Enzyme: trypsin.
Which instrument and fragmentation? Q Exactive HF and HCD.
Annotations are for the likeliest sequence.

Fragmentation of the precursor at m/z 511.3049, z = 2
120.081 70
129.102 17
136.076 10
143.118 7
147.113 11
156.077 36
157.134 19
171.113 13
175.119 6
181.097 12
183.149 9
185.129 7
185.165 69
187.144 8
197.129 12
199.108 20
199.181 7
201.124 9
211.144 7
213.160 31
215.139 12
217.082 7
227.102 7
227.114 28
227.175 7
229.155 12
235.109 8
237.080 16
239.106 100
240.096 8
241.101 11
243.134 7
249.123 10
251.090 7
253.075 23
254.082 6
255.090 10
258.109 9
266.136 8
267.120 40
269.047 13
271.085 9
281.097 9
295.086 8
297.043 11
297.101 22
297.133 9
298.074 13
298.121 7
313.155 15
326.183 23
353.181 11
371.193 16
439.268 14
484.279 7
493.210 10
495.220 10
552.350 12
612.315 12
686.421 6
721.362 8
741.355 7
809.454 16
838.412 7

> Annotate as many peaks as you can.
y1+ +H 156.08 | y2+ +A 227.11 | y3+ +V 326.18 | y4+ +I 439.27 | y5+ +L 552.35 | y7+ +EQ 809.45 | b2+ +VL 213.16 | a2+ 185.17 | LEQ-H2O internal 353.18 | LEQ internal 371.19 | LEQL internal 484.28

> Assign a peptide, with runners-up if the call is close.
1) VLEQLIVAH, near certain, 99%

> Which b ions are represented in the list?
b2.

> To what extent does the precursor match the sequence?
m/z (calc) = 511.3057; error = -1.5 ppm.

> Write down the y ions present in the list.
y1, y2, y3, y4, y5 and y7.

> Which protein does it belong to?
DNA-dependent protein kinase catalytic subunit (PRKDC, P78527), residues 1713 to 1721.